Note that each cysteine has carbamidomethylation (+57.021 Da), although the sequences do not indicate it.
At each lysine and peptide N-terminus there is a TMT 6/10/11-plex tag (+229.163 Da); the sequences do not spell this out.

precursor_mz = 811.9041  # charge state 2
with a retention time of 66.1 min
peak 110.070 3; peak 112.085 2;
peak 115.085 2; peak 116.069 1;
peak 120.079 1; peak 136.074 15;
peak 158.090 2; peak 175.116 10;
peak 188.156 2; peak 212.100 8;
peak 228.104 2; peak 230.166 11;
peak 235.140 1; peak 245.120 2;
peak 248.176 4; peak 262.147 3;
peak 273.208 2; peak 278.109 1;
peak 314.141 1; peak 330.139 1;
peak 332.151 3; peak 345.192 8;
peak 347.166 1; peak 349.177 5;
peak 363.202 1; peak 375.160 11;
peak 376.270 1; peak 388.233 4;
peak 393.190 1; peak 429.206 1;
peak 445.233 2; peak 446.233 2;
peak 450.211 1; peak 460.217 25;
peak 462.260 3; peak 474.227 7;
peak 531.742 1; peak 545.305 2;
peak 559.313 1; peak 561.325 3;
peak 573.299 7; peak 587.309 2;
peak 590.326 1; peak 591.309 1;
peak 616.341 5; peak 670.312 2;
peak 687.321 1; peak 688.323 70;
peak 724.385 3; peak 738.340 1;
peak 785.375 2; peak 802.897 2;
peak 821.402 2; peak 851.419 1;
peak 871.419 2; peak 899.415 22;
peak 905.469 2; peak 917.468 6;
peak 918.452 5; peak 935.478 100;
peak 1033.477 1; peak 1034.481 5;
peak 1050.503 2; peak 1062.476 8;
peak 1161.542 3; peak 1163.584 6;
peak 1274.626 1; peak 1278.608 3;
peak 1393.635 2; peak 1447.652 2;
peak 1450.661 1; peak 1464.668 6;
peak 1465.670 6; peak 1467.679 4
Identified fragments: 112.085: imm. R-NH3; 136.074: imm. Y; 158.090: y1-NH3; 175.116: y1; 212.100: int. PN; 230.166: intact tag; 245.120: y2-NH3; 262.147: y2; 278.109: int. NY; 332.151: y3-NH3; 345.192: b1; 349.177: y3; 375.160: int. PNY; 445.233: y4-NH3; 460.217: b2; 462.260: y4; 474.227: int. PNYV; 545.305: a3; 561.325: y5; 573.299: b3; 587.309: int. PNYVL; 670.312: b4-H2O; 688.323: b4; 724.385: y6; 785.375: b5; 802.897: parent-H2O²⁺; 821.402: y7-NH3; 871.419: a6; 899.415: b6; 917.468: y8-H2O; 918.452: y8-NH3; 935.478: y8; 1033.477: y9-NH3; 1034.481: a7; 1050.503: y9; 1062.476: b7; 1161.542: b8; 1163.584: y10; 1274.626: b9; 1278.608: y11
Sequence: DDLDPNYVLSSR (99%)
Formula: C67[13C]4H112N17[15N]O25; Calculated monoisotopic mass: 1621.8151 Da; Matched intensity: 84%; Bond coverage: 11 of 11; Neutral mass: 1621.794 Da

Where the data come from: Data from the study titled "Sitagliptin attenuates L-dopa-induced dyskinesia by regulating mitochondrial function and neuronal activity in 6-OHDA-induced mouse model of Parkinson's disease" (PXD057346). Material from Mus musculus was analysed. Experimental condition: run type: fraction series; material: striatum; mixed conditions: vehicle + L-dopa and sitagliptin + L-dopa; fraction: fraction 03. Protease for the digest: trypsin. The instrument was Orbitrap Exploris 240, and the fragmentation method was HCD.